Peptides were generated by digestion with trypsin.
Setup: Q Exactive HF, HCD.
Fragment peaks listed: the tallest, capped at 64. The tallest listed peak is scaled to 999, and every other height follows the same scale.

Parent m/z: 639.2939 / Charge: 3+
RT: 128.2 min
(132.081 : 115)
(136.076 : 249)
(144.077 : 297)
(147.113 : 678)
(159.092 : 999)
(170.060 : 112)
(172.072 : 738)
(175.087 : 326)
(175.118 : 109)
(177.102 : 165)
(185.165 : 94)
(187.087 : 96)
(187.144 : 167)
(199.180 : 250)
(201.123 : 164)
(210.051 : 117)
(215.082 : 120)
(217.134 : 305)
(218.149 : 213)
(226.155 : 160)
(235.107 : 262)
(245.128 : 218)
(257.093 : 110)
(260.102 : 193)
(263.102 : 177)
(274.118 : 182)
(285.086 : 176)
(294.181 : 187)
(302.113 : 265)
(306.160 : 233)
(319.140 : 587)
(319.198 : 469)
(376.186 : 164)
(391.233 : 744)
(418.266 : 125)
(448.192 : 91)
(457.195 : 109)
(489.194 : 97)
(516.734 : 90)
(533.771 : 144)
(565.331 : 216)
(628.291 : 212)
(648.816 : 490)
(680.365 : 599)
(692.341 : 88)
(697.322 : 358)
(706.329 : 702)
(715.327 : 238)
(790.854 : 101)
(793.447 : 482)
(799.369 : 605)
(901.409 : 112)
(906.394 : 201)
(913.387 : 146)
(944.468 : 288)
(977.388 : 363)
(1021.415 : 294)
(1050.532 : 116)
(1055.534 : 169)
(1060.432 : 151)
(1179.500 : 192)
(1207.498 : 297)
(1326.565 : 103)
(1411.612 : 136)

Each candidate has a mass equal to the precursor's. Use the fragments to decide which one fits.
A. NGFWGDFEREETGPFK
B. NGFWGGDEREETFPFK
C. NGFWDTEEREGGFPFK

NGFWDTEEREGGFPFK, choice C.

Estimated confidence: 99%
Peak identities: 159.09 imm. W; 391.23 y3; 172.07 b2; 706.33 y12 2+; 147.11 y1; 799.37 y13 2+; 319.14 b3; 648.82 y11 2+; 697.32 y12-H2O 2+; 217.13 internal FP-CO; 144.08 a2; 302.11 b3-NH3; 245.13 internal FP; 294.18 y2; 533.77 y9 2+; 901.41 y15 2+; 790.85 y13-NH3 2+
Another precursor seems to contribute: KPTADDSM[Oxidation]DFLDFVTAK/3 at m/z 639.64, with 218.15 y2; 226.16 b2; 319.20 y3; 418.27 y4; 565.33 y5; 628.29 b6; 680.37 y6; 715.33 b7; 793.45 y7; 977.39 b9